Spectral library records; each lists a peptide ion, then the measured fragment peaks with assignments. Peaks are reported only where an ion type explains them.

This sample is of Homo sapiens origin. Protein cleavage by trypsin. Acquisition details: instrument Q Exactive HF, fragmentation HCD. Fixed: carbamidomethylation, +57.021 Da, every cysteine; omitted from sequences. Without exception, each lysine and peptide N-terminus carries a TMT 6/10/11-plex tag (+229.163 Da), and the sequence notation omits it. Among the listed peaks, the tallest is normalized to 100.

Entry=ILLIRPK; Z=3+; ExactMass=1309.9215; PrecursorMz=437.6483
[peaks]
112.087 <14> imm. R-17
199.181 <11> int(LL-28)
227.175 <12> int(LL)
230.170 <100> intact tag
237.168 <7> y2^2
315.259 <18> a1
343.254 <39> b1
376.276 <42> y1
419.807 <5> b5^2
428.303 <4> y5^2
428.344 <5> a2
456.338 <73> b2
473.328 <86> y2
484.844 <11> y6^2
541.427 <6> a3
569.423 <59> b3
612.403 <21> y3-17
682.508 <9> b4
725.487 <7> y4-17
855.599 <4> y5
968.684 <5> y6
Confidence in the match: 99%

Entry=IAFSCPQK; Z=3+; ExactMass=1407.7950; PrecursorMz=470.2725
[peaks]
120.081 <46> imm. F
133.043 <36> imm. C(cam)
198.124 <3> int(PQ-28)
226.119 <6> int(PQ)
230.170 <73> intact tag
292.684 <6> y3-17^2
301.197 <11> y3^2
315.259 <23> a1
343.253 <42> b1
376.276 <63> y1
386.297 <9> a2
414.291 <100> b2
486.324 <5> y2-18
487.308 <28> y2-17
504.334 <40> y2
533.365 <18> a3
561.360 <49> b3
601.387 <43> y3
620.397 <9> a4
630.381 <25> b4-18
648.392 <19> b4
Confidence in the match: 99%

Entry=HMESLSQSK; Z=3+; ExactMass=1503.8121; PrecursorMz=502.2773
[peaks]
110.072 <33> imm. H
173.129 <11> int(SL-28)
184.118 <4> b1^2
201.123 <5> int(SL)
216.098 <6> int(SQ)
230.170 <82> intact tag
249.639 <5> b2^2
287.182 <6> y3-18^2
314.160 <22> b3^2
330.112 <4> int(MES-18)
339.234 <18> a1
348.122 <4> int(MES)
348.671 <28> b4-18^2
357.676 <22> b4^2
367.229 <100> b1
376.276 <43> y1
445.297 <5> y2-18
463.308 <84> y2
470.274 <6> a2
498.270 <33> b2
574.340 <25> y3-17
591.367 <18> y3
599.318 <8> a3
627.312 <49> b3
660.388 <4> y4-18
661.371 <7> y4-17
678.398 <29> y4
686.349 <15> a4
696.334 <30> b4-18
714.344 <46> b4
799.434 <6> a5
827.429 <4> b5
896.450 <5> b6-18
Confidence in the match: 99%